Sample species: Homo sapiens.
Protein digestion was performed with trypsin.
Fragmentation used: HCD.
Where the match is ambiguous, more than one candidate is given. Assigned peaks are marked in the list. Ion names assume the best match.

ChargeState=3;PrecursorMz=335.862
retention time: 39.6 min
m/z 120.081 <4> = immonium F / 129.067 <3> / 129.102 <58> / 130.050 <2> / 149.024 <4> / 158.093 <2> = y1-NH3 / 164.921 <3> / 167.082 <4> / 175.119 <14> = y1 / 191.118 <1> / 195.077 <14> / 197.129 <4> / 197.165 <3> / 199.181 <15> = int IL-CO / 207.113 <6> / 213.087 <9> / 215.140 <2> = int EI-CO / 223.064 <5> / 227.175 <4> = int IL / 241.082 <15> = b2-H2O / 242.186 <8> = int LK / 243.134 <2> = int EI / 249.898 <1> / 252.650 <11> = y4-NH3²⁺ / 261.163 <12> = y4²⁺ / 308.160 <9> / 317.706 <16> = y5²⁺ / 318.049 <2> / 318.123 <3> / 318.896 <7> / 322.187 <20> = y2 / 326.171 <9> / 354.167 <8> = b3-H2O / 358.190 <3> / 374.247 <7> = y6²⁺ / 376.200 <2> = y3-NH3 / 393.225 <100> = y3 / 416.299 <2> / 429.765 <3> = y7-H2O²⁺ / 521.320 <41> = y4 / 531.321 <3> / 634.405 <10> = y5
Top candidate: EEILKAFR
ID confidence: 0.99
Molecular formula: C46H76N12O13; Calculated mass: 1004.5655 Da; Protein: Centrin-1 (CETN1, Q12798); Protein positions: 104-111